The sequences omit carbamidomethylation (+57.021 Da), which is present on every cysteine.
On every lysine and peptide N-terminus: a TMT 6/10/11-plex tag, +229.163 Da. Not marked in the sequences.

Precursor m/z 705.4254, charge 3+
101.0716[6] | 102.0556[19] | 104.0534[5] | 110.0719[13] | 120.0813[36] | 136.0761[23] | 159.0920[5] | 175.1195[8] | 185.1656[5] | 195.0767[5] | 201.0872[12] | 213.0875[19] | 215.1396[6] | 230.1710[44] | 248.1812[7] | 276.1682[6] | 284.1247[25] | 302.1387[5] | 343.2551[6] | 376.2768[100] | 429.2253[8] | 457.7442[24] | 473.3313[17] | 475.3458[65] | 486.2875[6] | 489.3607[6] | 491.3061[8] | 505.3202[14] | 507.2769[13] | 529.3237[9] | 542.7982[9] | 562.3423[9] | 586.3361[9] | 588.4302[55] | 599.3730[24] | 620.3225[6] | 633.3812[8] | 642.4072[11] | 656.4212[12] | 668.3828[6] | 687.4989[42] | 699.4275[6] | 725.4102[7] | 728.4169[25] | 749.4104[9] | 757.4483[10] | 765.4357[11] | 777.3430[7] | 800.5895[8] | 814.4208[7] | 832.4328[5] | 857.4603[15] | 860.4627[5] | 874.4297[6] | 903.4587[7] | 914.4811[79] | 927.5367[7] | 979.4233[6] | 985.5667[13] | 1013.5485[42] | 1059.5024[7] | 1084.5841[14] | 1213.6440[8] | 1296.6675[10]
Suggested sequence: AQGLEEGVAETLVLVK (0.99)
Chemical formula: C89[13C]8H166N20[15N]2O29; Matched intensity: 56%; Cleavages seen: 12 of 15; Source protein: Inactive tyrosine-protein kinase 7 (PTK7, Q13308); Measured neutral mass: 2113.254 Da
Peak annotations: 101.0716 imm(Q), 102.0556 imm(E), 201.0872 internal AE, 215.1396 internal TL, 230.1710 tag ion, 376.2768 y1, 475.3458 y2, 486.2875 b3, 588.4302 y3, 599.3730 b4, 687.4989 y4, 728.4169 b5, 800.5895 y5, 857.4603 b6, 914.4811 b7, 1013.5485 b8, 1084.5841 b9, 1296.6675 b11-H2O

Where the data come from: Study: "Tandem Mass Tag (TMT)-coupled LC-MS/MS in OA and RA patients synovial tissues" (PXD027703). Source species: Homo sapiens. The protease used was trypsin. The instrument in this experiment was Q Exactive; ions were fragmented by HCD.